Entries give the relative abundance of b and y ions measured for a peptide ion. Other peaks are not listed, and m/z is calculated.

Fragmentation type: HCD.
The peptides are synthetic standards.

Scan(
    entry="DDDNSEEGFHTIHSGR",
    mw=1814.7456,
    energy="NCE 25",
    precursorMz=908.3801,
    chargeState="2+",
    ms2=[(232.140, 0.170, "y2"), (319.172, 0.470, "y3"), (456.231, 0.800, "y4"), (569.315, 0.310, "y5"), (570.781, 0.120, "y10(2+)"), (670.363, 0.460, "y6"), (678.818, 0.190, "y12(2+)"), (735.840, 1.000, "y13(2+)"), (793.353, 0.770, "y14(2+)"), (807.422, 0.300, "y7"), (850.867, 0.920, "y15(2+)"), (1011.512, 0.550, "y9"), (1140.554, 0.170, "y10"), (1146.397, 0.300, "b10"), (1247.445, 0.160, "b11"), (1269.597, 0.140, "y11"), (1360.529, 0.380, "b12"), (1497.588, 0.220, "b13")]
)

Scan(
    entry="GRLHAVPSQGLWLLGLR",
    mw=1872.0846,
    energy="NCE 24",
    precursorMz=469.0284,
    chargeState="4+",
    ms2=[(175.119, 0.040, "y1"), (229.658, 0.040, "y4(2+)"), (268.159, 0.030, "b5(2+)"), (286.200, 0.060, "y5(2+)"), (288.203, 0.030, "y2"), (316.179, 0.020, "b9(3+)"), (317.693, 0.080, "b6(2+)"), (335.186, 0.050, "b10(3+)"), (345.224, 0.550, "y3"), (372.881, 0.010, "b11(3+)"), (379.240, 0.100, "y6(2+)"), (409.735, 0.020, "b8(2+)"), (434.907, 0.120, "b12(3+)"), (458.309, 0.750, "y4"), (464.273, 0.020, "b4"), (472.602, 0.030, "b13(3+)"), (473.764, 0.050, "b9(2+)"), (502.275, 1.000, "b10(2+)"), (535.310, 0.030, "b5"), (558.817, 0.740, "b11(2+)"), (571.393, 0.470, "y5"), (620.364, 0.030, "y11(2+)"), (634.378, 0.250, "b6"), (651.857, 0.510, "b12(2+)"), (708.399, 0.200, "b13(2+)"), (757.472, 0.370, "y6"), (1003.543, 0.030, "b10"), (1116.627, 0.040, "b11")]
)

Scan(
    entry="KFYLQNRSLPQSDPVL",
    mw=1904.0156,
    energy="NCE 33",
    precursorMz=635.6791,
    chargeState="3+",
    ms2=[(132.102, 0.660, "y1"), (231.170, 0.060, "y2"), (276.171, 0.090, "b2"), (328.223, 0.180, "y3"), (439.234, 0.050, "b3"), (475.764, 0.020, "b7(2+)"), (519.280, 0.070, "b8(2+)"), (552.318, 0.050, "b4"), (575.822, 0.630, "b9(2+)"), (624.348, 0.120, "b10(2+)"), (680.377, 0.030, "b5"), (688.378, 0.200, "b11(2+)"), (731.894, 0.100, "b12(2+)"), (755.393, 0.010, "y7"), (789.407, 1.000, "b13(2+)"), (837.934, 0.100, "b14(2+)"), (887.468, 0.040, "b15(2+)"), (1037.553, 0.020, "b8"), (1150.637, 0.170, "b9")]
)

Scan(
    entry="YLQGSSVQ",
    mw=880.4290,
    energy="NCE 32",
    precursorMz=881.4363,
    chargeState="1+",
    ms2=[(147.076, 1.000, "y1"), (246.145, 0.430, "y2"), (277.155, 0.780, "b2"), (333.177, 0.090, "y3"), (405.213, 0.610, "b3"), (420.209, 0.080, "y4"), (462.235, 0.410, "b4"), (477.230, 0.140, "y5"), (549.267, 0.180, "b5"), (605.289, 0.340, "y6"), (636.299, 0.160, "b6"), (718.373, 0.090, "y7"), (735.367, 0.120, "b7")]
)

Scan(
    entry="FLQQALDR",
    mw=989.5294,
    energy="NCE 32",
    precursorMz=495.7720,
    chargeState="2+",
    ms2=[(175.119, 0.280, "y1"), (261.160, 0.190, "b2"), (290.146, 0.160, "y2"), (365.696, 0.030, "y6(2+)"), (389.218, 0.060, "b3"), (403.230, 0.180, "y3"), (422.238, 0.020, "y7(2+)"), (474.267, 0.420, "y4"), (588.314, 0.020, "b5"), (602.326, 0.550, "y5"), (730.384, 1.000, "y6"), (843.468, 0.150, "y7")]
)

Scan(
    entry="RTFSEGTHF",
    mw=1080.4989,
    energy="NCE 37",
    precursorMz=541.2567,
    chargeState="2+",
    ms2=[(166.086, 0.040, "y1"), (258.156, 0.020, "b2"), (303.145, 0.500, "y2"), (390.188, 0.020, "b7(2+)"), (404.193, 0.030, "y3"), (405.224, 0.040, "b3"), (458.717, 0.160, "b8(2+)"), (461.214, 0.040, "y4"), (492.257, 0.080, "b4"), (621.299, 0.220, "b5"), (677.289, 0.030, "y6"), (678.321, 0.350, "b6"), (779.368, 1.000, "b7"), (824.357, 0.010, "y7"), (916.427, 0.040, "b8"), (925.405, 0.020, "y8")]
)

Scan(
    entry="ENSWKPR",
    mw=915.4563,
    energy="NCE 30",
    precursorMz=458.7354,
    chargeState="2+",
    ms2=[(175.119, 0.190, "y1"), (244.093, 0.160, "b2"), (272.172, 1.000, "y2"), (293.677, 0.090, "y4(2+)"), (331.125, 0.060, "b3"), (337.193, 0.280, "y5(2+)"), (394.214, 0.220, "y6(2+)"), (400.267, 0.510, "y3"), (586.346, 0.340, "y4"), (673.378, 0.550, "y5"), (787.421, 0.060, "y6")]
)